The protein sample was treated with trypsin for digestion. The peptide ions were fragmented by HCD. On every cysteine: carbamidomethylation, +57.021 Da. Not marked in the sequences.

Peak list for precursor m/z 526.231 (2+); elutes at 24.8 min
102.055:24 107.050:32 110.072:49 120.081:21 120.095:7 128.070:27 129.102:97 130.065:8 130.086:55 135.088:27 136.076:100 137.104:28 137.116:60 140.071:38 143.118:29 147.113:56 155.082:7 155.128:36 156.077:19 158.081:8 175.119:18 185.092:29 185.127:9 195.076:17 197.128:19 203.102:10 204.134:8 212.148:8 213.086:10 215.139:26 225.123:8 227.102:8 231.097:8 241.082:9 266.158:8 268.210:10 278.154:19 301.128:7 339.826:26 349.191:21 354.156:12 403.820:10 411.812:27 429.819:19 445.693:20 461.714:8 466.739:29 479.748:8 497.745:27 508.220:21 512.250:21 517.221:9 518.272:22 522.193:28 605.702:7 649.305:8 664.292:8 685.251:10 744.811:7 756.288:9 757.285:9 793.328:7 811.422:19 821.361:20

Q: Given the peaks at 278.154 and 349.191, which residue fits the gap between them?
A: They sit 71.037 apart, and that matches alanine (A) (residue mass 71.037).

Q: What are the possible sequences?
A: ETGN(deam)HYAMK (confidence 99%)

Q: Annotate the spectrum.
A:
  136.076 immonium Y
  129.102 y1-H2O+
  147.113 y1+
  130.086 y1-NH3+
  110.072 immonium H
  522.193 b5-H2O+
  102.055 a1+
  512.250 y4+
  349.191 y3+
  821.361 y7+
  278.154 y2+
  213.086 b2-H2O+
  685.251 b6-H2O+
  203.102 a2+
  757.285 b7-NH3+
  756.288 b7-H2O+
  517.221 prec-H2O++
  231.097 b2+
  649.305 y5+
  461.714 y8++

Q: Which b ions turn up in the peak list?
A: b2.

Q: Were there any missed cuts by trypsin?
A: No.

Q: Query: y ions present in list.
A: y1, y2, y3, y4, y5, y7 and y8.

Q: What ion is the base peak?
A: At m/z 136.076 the ion is immonium Y, which denotes the immonium ion of tyrosine.